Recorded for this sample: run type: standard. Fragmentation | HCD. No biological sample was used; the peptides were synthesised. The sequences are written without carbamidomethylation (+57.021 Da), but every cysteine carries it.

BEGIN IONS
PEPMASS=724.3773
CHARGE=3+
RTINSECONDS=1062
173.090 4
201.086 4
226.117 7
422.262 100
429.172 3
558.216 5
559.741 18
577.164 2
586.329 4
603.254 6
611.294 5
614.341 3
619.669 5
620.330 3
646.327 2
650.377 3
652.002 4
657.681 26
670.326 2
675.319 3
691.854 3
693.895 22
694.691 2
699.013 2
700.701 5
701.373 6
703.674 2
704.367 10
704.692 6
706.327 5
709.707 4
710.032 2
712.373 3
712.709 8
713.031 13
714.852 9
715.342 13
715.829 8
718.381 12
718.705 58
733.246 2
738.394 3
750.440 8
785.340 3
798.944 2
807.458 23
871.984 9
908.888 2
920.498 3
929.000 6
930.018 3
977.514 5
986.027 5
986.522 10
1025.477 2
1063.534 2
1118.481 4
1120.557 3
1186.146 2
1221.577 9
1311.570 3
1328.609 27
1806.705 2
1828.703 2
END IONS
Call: AENNENISKNVDVRPKTSR
ID confidence: near certain, 99%
PTMs: none
Elemental formula: C88H151N31O33
Precursor error: +0.5 ppm
Assignments: 422.26 (y7 2+) | 718.71 (precursor-NH3 3+) | 1328.61 (b12) | 657.68 (y17 3+) | 807.46 (y14 2+) | 693.90 (y12 2+) | 718.38 (precursor-H2O 3+) | 986.52 (y17 2+ isotope) | 871.98 (y15 2+) | 750.44 (y13 2+) | 929.00 (y16 2+) | 977.51 (y17-NH3 2+) | 558.22 (b5) | 619.67 (y16 3+) | 986.03 (y17 2+) | 700.70 (y18 3+) | 201.09 (b2) | 586.33 (y10 2+) | 173.09 (a2) | 650.38 (y11 2+) | 785.34 (b7) | 920.50 (y16-NH3 2+) | 429.17 (b4) | 1311.57 (b12-NH3) | 798.94 (y14-NH3 2+)